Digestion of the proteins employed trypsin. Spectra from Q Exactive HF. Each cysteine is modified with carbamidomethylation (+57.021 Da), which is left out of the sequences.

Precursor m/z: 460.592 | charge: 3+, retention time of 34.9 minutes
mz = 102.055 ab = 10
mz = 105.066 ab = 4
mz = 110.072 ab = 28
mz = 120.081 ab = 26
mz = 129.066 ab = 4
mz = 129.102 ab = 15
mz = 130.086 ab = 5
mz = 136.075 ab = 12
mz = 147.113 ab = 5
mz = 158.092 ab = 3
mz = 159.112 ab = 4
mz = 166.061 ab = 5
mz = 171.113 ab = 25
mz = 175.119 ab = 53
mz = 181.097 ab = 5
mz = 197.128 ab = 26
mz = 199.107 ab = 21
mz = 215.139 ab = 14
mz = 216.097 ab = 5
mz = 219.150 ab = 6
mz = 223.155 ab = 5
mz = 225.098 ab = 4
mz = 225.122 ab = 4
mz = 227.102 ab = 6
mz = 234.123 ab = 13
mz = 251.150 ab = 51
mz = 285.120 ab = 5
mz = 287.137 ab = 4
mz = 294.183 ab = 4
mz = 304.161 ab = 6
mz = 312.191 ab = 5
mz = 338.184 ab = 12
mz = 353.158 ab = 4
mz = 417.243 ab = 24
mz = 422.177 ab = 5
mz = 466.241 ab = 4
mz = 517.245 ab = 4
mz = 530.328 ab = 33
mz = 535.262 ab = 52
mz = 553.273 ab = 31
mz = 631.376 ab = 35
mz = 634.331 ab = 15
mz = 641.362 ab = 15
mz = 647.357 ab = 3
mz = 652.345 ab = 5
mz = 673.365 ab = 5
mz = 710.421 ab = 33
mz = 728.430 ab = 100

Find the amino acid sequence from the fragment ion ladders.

Precursor: m/z 460.592; charge: 3+; neutral mass: 1378.754 Da.

The y series goes from the C-terminus, and its starting value is water plus a proton (19.018):
y1 175.119: +156.101 = R
y2 304.161: +129.042 = E
y3 417.243: +113.082 = L/I
y4 530.328: +113.085 = L/I
y5 631.376: +101.048 = T
y6 728.430: +97.054 = P
Subtract the last y ion from the whole peptide (MH+): 651.33 = a stretch of undetermined residues

b ladder (N-terminus first), start = proton (1.007):
b2 251.150: +250.143 = possibly H + L/I (order not shown)
b3 338.184: +87.034 = S
b4 466.241: +128.057 = Q
b5 553.273: +87.032 = S
b6 652.345: +99.072 = V

What the steps support is (250.143 Da)SQSVPTLLER; they leave the rest open. L stands for leucine or isoleucine, which have the same mass.

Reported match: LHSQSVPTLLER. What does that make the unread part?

250.143: LH, 250.143 by calculation
The peptide's calculated mass is 1378.757 Da.

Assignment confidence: firm, 99%
Annotation: 102.055 = imm. E; 110.072 = imm. H; 158.092 = y1-NH3; 171.113 = PT-CO internal; 175.119 = y1; 181.097 = PT-H2O internal; 197.128 = VP internal; 199.107 = PT internal; 215.139 = TL internal; 216.097 = SQ internal; 223.155 = a2; 225.098 = HS internal; 251.150 = b2; 287.137 = y2-NH3; 294.183 = PTL-H2O internal; 304.161 = y2; 312.191 = PTL internal; 338.184 = b3; 353.158 = HSQ internal; 417.243 = y3; 466.241 = b4; 530.328 = y4; 535.262 = b5-H2O; 553.273 = b5; 631.376 = y5; 634.331 = b6-H2O; 652.345 = b6; 710.421 = y6-H2O; 728.430 = y6